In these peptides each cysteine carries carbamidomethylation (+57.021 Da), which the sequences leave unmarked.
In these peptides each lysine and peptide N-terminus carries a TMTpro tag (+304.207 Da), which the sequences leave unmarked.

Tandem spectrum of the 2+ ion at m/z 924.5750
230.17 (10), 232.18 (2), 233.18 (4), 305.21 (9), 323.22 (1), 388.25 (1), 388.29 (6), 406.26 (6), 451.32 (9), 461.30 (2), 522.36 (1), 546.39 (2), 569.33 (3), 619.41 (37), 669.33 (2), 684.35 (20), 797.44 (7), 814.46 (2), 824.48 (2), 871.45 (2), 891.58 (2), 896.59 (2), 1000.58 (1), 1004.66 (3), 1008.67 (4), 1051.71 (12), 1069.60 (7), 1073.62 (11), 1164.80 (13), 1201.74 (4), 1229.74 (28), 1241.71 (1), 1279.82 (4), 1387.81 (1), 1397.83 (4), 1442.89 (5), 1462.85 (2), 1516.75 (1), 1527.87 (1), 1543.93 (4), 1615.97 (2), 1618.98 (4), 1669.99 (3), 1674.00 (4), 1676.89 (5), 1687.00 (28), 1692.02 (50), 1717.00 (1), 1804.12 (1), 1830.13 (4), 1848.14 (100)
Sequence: TYDIKPAK
Certainty: 99%
Modified residues: only the fixed ones; Elemental formula: C67[13C]21H145N13[15N]6O22; Monoisotopic mass: 1847.1338 Da; Mass error: +0.9 ppm; Share of listed intensity explained: 60%; Cleavages seen: 7 of 7; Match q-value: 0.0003; From protein: Protein NipSnap homolog 3A isoform X2 (NIPSNAP3A, A0A9F5IWB8); Location: 52-59; Order not fixed by the main ion series: none
Peak labels: y(1) +K 451.32; y(2) +A 522.36; y(3) +P 619.41; y(4) +K 1051.71; y(5) +I 1164.80; y(6) +D 1279.82; y(7) +Y 1442.89; b(1) +T 406.26; b(2) +Y 569.33; b(3) +D 684.35; b(4) +I 797.44; b(5) +K 1229.74; b(7) +PA 1397.83; a(5) 1201.74; precursor 1848.14; int. YDIK 824.48; intact tag 305.21

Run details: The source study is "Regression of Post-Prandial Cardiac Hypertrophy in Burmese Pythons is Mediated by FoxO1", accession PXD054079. The sample derives from Python bivittatus. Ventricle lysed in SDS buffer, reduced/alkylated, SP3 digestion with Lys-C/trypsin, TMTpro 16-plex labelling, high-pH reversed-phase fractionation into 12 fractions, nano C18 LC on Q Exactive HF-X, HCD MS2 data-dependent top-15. The digesting enzyme was trypsin. The instrument in this experiment was Q Exactive HF-X. Processing: isotope clusters collapsed and converted to charge 1; other peaks left as measured.